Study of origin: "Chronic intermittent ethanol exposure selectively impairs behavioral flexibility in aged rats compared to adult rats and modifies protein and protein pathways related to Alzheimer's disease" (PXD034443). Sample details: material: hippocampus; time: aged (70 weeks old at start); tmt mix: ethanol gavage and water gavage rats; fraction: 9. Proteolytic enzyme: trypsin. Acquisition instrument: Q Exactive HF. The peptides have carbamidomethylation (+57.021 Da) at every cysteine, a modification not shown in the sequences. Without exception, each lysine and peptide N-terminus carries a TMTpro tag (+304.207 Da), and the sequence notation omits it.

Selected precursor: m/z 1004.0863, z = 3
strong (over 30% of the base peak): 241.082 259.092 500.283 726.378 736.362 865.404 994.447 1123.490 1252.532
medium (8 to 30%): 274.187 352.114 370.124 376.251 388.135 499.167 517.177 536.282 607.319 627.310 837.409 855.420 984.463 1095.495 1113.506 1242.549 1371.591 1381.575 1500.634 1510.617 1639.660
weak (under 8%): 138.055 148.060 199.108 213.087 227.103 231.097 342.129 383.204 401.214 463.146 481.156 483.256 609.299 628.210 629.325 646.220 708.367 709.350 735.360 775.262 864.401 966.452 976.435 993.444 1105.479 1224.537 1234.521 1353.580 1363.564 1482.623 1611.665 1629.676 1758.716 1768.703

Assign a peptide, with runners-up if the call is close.
ACAEEEEEEEEEEEEEPEPERV
Posterior probability: 99%

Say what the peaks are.
y(2) at 274.187 | y(4) at 500.283 | y(5) at 629.325 | y(6) at 726.378 | y(7) at 855.420 | y(8) at 984.463 | y(9) at 1113.506 | y(10) at 1242.549 | y(11) at 1371.591 | y(12) at 1500.634 | y(13) at 1629.676 | y(14) at 1758.716 | b(1) at 376.251 | b(2) at 536.282 | b(3) at 607.319 | b(4) at 736.362 | b(5) at 865.404 | b(6) at 994.447 | b(7) at 1123.490 | b(8) at 1252.532 | b(9) at 1381.575 | b(10) at 1510.617 | b(11) at 1639.660 | b(12) at 1768.703 | y(4)-NH3 at 483.256 | y(6)-H2O at 708.367 | y(6)-NH3 at 709.350 | y(7)-H2O at 837.409 | y(8)-H2O at 966.452 | y(9)-H2O at 1095.495 | y(10)-H2O at 1224.537 | y(11)-H2O at 1353.580 | y(12)-H2O at 1482.623 | y(13)-H2O at 1611.665 | b(6)-H2O at 976.435 | b(7)-H2O at 1105.479 | b(8)-H2O at 1234.521 | b(9)-H2O at 1363.564 | EP-CO internal at 199.108 | EP internal at 227.103 | EE-CO internal at 231.097 | EE-H2O internal at 241.082 | EE internal at 259.092 | EEE-H2O internal at 370.124 | PER internal at 383.204 | EEE internal at 388.135 | EEEE internal at 517.177 | PEPER internal at 609.299

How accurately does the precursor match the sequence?
Error +0.2 ppm vs. calculated m/z 1004.0861.